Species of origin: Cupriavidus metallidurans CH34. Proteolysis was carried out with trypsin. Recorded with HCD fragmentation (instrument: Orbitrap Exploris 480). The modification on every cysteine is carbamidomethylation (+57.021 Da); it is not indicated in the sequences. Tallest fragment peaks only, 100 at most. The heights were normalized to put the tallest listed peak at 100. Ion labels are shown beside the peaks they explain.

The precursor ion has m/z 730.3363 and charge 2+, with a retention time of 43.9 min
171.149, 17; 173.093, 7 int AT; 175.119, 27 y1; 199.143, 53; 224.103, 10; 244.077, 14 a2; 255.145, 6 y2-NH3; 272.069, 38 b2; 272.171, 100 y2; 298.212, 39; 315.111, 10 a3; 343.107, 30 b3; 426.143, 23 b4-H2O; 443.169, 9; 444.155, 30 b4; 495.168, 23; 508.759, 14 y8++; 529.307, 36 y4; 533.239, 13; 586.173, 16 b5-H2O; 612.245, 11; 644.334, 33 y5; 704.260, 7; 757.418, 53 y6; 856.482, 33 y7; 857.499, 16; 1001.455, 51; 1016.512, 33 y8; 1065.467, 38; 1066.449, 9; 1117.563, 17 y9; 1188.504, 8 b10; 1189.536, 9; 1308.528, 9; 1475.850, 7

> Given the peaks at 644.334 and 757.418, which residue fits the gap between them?
For a gap of 113.084, the match is leucine or isoleucine (L/I), with residue mass 113.084.

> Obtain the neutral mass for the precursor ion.
1458.658 Da = 2 × (m/z − 1.00728).

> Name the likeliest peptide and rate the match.
- (pyro)-QCATCVIDKEPR	0.99

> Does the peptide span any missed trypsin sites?
Cleavage was missed after K9, for a total of 1.

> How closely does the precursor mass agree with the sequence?
We calculate m/z 730.3370, so the error is -1.0 ppm.

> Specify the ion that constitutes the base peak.
The signal at m/z 272.171 corresponds to y2, namely the last 2 residues (PR), charge 1+.